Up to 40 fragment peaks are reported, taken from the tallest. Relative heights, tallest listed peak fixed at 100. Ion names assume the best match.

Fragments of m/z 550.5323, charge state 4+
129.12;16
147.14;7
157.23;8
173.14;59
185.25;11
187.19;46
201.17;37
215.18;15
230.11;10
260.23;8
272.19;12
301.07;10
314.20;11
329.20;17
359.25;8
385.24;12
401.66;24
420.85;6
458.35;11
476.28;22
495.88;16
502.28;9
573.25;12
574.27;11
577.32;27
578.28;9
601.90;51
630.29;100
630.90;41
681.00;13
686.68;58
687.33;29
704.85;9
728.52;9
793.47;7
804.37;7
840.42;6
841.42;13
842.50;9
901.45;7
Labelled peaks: 187.19 = a2 | 215.18 = b2 | 272.19 = y2 | 329.20 = y3 or b3 | 458.35 = y4-H2O | 476.28 = y4 | 577.32 = y5 | 578.28 = y5 13C | 704.85 = b13(2+) | 793.47 = y14(2+)
Sequence: TLNDAVEVKHADN(+0.98)TLTFGPR
How sure: 45%
Also possible: TLN(+0.98)DAVEVKHADNTLTFGPR - 40%
These differ only in where the modification sits.

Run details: Digestion was done with trypsin. The mass spectrometer used was Orbitrap Fusion, with HCD as the fragmentation method. The fragment scans are low resolution (about ±0.5 m/z).